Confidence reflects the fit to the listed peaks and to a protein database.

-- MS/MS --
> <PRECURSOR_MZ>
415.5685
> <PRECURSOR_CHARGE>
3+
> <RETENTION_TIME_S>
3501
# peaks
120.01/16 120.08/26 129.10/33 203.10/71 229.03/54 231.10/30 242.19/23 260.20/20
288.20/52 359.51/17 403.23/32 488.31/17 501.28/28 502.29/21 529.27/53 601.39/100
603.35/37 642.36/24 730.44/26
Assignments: y2 +LR = 288.20; y3 +N[Deamidated] = 403.23; y5 +TV = 603.35; y9^2 = 501.28; b5 = 529.27; b6 +L = 642.36
Call: SRDGLLTVN[Deamidated]LR (prob. 0.99)
PTMs: deamidation on N9 | Chemical formula: C52H93N17O18 | Share of listed intensity explained: 33% | Bond coverage: 5 of 10 | Source protein: Pleckstrin homology domain-containing family B member 1 (PLEKHB1, Q9UF11) | Organism: Homo sapiens | Precursor neutral mass: 1243.684 Da | Order taken from the database: S1-R2, D3-L5, T7-V8, L10-R11

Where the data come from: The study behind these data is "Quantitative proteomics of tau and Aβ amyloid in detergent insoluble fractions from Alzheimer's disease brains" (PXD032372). The sample derives from Homo sapiens. Conditions of this sample: material: frontal cortex; clinical group: Alzheimer's disease. Proteins were subjected to digestion with trypsin. Tandem mass spectra were obtained on Orbitrap Eclipse by means of HCD fragmentation.